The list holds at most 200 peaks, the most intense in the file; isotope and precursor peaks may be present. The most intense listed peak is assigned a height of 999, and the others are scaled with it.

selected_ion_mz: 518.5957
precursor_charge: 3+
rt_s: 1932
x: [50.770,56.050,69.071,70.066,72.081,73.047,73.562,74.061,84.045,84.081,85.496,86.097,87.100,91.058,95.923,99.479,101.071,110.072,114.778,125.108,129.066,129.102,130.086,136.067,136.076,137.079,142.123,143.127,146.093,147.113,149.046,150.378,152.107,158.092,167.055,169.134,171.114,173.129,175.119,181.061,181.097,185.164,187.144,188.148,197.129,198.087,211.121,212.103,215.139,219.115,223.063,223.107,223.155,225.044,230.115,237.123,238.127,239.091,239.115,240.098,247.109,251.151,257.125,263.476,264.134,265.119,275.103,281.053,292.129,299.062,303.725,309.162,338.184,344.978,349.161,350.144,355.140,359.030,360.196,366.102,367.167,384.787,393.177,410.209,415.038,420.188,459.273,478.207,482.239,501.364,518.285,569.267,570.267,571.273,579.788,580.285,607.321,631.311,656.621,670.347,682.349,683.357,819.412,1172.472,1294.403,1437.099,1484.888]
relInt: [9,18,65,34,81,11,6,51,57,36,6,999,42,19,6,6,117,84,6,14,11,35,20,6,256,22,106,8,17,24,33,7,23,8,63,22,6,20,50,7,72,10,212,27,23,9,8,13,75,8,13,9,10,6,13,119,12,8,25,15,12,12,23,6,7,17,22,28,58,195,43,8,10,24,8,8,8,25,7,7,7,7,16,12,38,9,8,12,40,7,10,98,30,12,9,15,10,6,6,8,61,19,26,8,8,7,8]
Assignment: ITYQQTHLSGSYR, 99%
Formula: C68H104N20O22; Calculated monoisotopic mass: 1552.7634 Da; Precursor mass error: +1.2 ppm; Bonds covered: 7 of 12; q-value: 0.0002
Annotation:
86.097,L/I immonium
136.076,Y immonium
187.144,a(2)+
237.123,int TY-CO
101.071,Q immonium
569.267,y(5)+
110.072,H immonium
215.139,b(2)+
682.349,y(6)+
292.129,int YQ
84.045,Q-NH3 immonium
74.061,T immonium
175.119,y(1)+
87.100,L/I immonium 13C
482.239,y(4)+
570.267,y(5)+ 13C
188.148,a(2)+ 13C
819.412,y(7)+
239.115,int TH
257.125,int QQ
197.129,b(2)-H2O+
137.079,Y immonium 13C
683.357,y(6)+ 13C
265.119,int TY
393.177,int TYQ
580.285,y(10)-NH3++
212.103,int QT-H2O
230.115,int QT
571.273,y(5)+ 13C2
251.151,int HL
238.127,int TY-CO 13C
247.109,int TY-H2O
410.209,y(7)++
223.155,int HL-CO
338.184,y(2)+
579.788,y(10)-H2O++
420.188,int YQQ
158.092,y(1)-NH3+
211.121,int TH-CO
264.134,int YQ-CO
360.196,b(3)-H2O+

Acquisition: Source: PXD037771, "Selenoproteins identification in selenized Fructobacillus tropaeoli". Sample from Fructobacillus tropaeoli. Recorded for this sample: strain: CRL 2034; material: cell-free extract; medium: MRSf; time: 24 h growth; extract: size-exclusion chromatography selenium peak fraction, trypsin digest. enzyme=trypsin. Measured on Q Exactive HF (HCD).